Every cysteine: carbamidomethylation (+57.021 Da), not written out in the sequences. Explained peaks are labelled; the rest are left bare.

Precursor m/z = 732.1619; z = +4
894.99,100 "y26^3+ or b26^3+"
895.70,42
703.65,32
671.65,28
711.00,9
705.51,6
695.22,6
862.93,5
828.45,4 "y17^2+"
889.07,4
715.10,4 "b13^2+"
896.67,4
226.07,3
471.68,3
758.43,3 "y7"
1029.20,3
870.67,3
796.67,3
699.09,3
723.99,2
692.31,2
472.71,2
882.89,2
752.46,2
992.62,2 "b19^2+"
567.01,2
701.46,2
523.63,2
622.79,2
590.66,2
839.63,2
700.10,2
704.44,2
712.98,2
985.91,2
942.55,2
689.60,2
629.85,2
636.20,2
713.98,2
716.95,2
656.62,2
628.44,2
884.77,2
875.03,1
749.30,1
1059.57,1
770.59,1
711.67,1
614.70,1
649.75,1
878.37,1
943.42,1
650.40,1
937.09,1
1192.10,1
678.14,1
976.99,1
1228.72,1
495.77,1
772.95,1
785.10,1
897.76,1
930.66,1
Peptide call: DKPAQIRFSNISAAKAVADAIRTSLGPK - confident, 99%
Modifications: none
Error: -0.4 ppm
Bonds covered: 4 of 27
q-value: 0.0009
Species: Homo sapiens

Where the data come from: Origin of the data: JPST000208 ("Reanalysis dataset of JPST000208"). The analysed material came from Homo sapiens. SILAC-labelled cell lysates (SW480 light, SW620 heavy) mixed, digested, separated by strong cation exchange fractionation followed by reversed-phase nanoLC-MS/MS with CID on an LTQ Orbitrap Velos. Conditions of this sample: material: cultured cells; health: colorectal cancer; mixed cell lines: SW480 (non-metastatic) and SW620 (metastatic). The digest was prepared with trypsin. Measurements were performed with LTQ Orbitrap Velos as the instrument. Low-resolution MS/MS; allow 0.5 m/z on fragment masses.